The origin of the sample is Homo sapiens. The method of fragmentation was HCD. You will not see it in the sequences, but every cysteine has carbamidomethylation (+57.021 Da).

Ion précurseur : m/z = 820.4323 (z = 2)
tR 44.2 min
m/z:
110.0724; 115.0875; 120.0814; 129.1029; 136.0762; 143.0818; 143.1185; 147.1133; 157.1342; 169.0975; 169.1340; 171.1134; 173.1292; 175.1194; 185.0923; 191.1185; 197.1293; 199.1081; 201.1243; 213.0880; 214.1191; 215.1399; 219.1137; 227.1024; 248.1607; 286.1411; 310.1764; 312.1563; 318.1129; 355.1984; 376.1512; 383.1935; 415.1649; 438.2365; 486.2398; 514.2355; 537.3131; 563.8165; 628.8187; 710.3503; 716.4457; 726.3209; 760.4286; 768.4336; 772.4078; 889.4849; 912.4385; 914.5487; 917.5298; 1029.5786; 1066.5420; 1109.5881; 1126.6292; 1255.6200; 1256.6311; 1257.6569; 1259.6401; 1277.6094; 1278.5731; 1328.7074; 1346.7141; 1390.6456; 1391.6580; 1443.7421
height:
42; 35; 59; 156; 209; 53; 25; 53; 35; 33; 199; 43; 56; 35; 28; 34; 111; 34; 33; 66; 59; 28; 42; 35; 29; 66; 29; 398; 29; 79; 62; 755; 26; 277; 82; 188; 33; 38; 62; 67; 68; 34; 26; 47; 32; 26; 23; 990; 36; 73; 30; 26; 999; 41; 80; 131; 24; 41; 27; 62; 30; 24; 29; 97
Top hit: PVDAMPDPTPFLLAR
Match confidence: 99%
PTMs: none
Chemical formula: C75H118N18O21S
Monoisotopic mass: 1638.8440 Da
Mass error: +3.7 ppm
Protein's organism: Homo sapiens
Observed mass: 1638.850 Da
Peak assignments: 175.1194 -> y1, 716.4457 -> y6, 914.5487 -> y8, 1029.5786 -> y9, 1126.6292 -> y10, 563.8165 -> y10(2+), 1328.7074 -> y12, 1443.7421 -> y13, 197.1293 -> b2, 312.1563 -> b3, 383.1935 -> b4, 514.2355 -> b5, 726.3209 -> b7, 169.1340 -> a2, 355.1984 -> a4, 486.2398 -> a5, 171.1134 -> int(PT-CO), 185.0923 -> int(PD-CO), 199.1081 -> int(PT), 213.0880 -> int(PD), 286.1411 -> int(VDA), 318.1129 -> int(DAM), 415.1649 -> int(DAMP), 120.0814 -> immonium F